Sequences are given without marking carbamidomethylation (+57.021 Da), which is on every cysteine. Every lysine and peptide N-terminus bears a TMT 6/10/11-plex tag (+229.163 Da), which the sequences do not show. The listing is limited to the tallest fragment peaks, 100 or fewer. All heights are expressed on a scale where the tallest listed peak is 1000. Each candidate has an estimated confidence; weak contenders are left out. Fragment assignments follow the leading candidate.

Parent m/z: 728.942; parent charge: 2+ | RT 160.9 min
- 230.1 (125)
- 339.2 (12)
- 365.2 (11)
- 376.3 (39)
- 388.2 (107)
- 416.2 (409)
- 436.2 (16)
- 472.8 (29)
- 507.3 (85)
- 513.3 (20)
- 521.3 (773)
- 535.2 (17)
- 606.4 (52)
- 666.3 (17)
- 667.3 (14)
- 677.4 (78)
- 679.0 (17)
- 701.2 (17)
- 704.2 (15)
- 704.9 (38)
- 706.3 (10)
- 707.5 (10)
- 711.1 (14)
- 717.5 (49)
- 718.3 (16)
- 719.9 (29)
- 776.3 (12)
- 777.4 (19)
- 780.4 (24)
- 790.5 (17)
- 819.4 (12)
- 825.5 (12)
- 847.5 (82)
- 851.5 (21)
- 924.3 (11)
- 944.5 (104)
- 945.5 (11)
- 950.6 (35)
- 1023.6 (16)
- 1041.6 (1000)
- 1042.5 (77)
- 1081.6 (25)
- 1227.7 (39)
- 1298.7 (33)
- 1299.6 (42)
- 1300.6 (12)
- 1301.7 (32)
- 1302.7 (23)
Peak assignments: 376.3 y1+ +K, 507.3 y2+ +M, 606.4 y3+ +V, 677.4 y4+ +A, 847.5 y6+ +GL, 944.5 y7+ +P, 472.8 y7++, 1041.6 y8+ +P, 521.3 y8++, 416.2 b1+ +W, 513.3 b2+ +P, 780.4 b5+ +PGL, 851.5 b6+ +A, 950.6 b7+ +V, 1081.6 b8+ +M, 388.2 a1+, 719.9 precursor-H2O++, 945.5 y7+ 13C, 1042.5 y8+ 13C
Proposed peptides:
1) WPPGLAVMK - confident
PTMs: only the fixed ones
Formula: C64[13C]8H115N13[15N]2O14S
Calculated monoisotopic mass: 1455.8678 Da
Intensity explained: 82%
Organism: Homo sapiens
Order not fixed by the main ion series: G4-L5

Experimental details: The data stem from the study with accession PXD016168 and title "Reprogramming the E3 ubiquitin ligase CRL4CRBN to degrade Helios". Origin (species): Homo sapiens. Recorded for this sample: run type: fraction series; strain: Jurkat; material: cells; health: T-cell acute lymphoblastic leukemia cell line; time: 4 hours; tmt channels: vehicle (DMSO) x3, ALV1 1 µM, ALV2 1 µM; fraction: 6. enzyme=trypsin. Run on Orbitrap Fusion Lumos, fragmented with CID. Fragment masses are of low resolution, good to about 0.5 m/z.